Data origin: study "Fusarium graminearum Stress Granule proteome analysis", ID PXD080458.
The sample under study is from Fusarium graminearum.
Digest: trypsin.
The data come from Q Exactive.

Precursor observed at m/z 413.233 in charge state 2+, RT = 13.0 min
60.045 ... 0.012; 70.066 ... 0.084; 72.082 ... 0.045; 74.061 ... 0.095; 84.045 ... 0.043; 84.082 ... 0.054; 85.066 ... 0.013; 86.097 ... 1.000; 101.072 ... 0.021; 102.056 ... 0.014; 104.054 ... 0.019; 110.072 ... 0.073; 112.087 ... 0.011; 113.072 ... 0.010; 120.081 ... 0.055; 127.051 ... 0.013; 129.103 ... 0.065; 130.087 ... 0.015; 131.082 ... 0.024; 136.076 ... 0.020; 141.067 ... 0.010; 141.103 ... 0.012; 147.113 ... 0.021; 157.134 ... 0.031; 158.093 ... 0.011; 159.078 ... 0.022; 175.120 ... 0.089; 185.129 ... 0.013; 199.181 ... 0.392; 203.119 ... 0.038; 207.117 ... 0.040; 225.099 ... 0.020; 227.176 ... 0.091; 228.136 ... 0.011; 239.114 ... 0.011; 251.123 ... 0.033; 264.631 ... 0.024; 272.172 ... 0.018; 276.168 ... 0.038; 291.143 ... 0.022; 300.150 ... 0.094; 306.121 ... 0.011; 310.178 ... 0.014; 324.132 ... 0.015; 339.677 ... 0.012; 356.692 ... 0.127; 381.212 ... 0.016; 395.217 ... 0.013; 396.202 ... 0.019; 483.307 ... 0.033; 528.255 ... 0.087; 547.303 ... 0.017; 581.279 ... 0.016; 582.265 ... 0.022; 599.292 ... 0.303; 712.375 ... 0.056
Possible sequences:
1) LLADHTR | 98%
Modifications: none; Elemental formula: C35H60N12O11; Calculated monoisotopic mass: 824.4505 Da; Matched intensity: 76%; Bonds covered: 5 of 6; Source protein: AB hydrolase-1 domain-containing protein (FUG_LOCUS425969, A0A2H3HEG9); Location: 224-230; Species: Gibberella zeae; Order not shown by the fragments: D4-H5
Assignments: 74.061 [imm. T] | 86.097 [imm. L/I] | 110.072 [imm. H] | 112.087 [imm. R-NH3] | 157.134 [internal LA-CO] | 158.093 [y1-NH3+] | 175.120 [y1+] | 185.129 [internal LA] | 199.181 [a2+] | 227.176 [b2+] | 239.114 [internal HT] | 264.631 [y4++] | 276.168 [y2+] | 291.143 [y5-H2O++] | 300.150 [y5++] | 324.132 [internal ADH] | 356.692 [y6++] | 395.217 [y3-H2O+] | 396.202 [y3-NH3+] | 528.255 [y4+] | 581.279 [y5-H2O+] | 582.265 [y5-NH3+] | 599.292 [y5+] | 712.375 [y6+]